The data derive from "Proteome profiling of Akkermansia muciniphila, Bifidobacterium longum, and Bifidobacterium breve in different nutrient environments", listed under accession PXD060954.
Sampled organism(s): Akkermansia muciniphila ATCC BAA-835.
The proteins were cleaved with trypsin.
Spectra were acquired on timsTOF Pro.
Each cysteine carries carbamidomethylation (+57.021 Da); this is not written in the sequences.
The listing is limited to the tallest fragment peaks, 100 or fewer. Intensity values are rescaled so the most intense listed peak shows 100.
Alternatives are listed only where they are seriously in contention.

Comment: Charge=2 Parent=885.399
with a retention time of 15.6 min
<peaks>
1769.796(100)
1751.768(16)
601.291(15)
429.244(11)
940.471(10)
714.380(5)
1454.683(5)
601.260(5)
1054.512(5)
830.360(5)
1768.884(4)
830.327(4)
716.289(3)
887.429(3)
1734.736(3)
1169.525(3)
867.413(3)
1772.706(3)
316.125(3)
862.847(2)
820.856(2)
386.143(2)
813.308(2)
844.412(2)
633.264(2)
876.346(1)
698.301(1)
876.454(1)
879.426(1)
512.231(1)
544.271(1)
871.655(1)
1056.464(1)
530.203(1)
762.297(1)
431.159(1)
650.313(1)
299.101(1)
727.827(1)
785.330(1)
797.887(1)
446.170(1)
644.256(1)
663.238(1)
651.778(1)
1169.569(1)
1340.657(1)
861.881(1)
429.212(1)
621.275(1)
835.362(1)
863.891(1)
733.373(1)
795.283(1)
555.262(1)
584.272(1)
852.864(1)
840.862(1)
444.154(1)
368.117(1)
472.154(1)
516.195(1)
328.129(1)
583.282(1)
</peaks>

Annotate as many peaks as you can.
429.244 y4
544.271 y5
601.291 y6
714.380 y7
940.471 y9
1054.512 y10
1454.683 y14
727.827 y14++
316.125 b2
431.159 b3
601.260 b5
716.289 b6
830.327 b7
1169.525 b10
583.282 y6-H2O
584.272 y6-NH3
813.308 b7-NH3
1769.796 precursor
512.231 internal-PEIGD

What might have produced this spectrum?
WEDGLDNPEIGDPNAK, probability 0.99

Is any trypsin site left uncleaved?
None were missed.

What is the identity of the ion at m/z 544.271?
That's y5 at m/z 544.271, in other words the last 5 residues (DPNAK), charge 1+.